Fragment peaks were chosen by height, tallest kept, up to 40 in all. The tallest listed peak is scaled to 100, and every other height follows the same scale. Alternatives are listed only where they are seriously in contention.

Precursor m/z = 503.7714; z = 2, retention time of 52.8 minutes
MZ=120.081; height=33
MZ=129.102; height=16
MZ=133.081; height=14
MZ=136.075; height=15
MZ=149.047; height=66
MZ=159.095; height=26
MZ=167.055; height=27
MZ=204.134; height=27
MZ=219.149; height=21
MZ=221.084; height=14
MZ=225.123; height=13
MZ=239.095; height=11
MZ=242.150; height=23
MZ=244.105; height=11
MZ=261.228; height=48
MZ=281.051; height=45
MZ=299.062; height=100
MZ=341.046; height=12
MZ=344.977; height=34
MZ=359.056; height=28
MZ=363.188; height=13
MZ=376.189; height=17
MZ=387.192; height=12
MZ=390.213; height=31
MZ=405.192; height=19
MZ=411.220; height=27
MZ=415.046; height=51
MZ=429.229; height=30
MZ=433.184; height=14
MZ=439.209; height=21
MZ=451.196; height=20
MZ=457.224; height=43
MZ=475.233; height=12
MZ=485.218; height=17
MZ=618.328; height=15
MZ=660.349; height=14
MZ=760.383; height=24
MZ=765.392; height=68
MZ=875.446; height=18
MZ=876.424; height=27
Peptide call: LQFDLWGK
Certainty: 0.98
Formula: C49H71N11O12
Bond coverage: 4 of 7
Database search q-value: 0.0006
Order not shown by the fragments: L1-Q2, D4-L5, G7-K8
Marked peaks:
120.081: imm(F)
129.102: y1-H2O
204.134: y2
225.123: b2-NH3
242.150: b2
376.189: int. FDL
390.213: y3
618.328: y5
765.392: y6
875.446: y7-H2O
876.424: y7-NH3

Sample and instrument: Proteins were proteolysed with trypsin.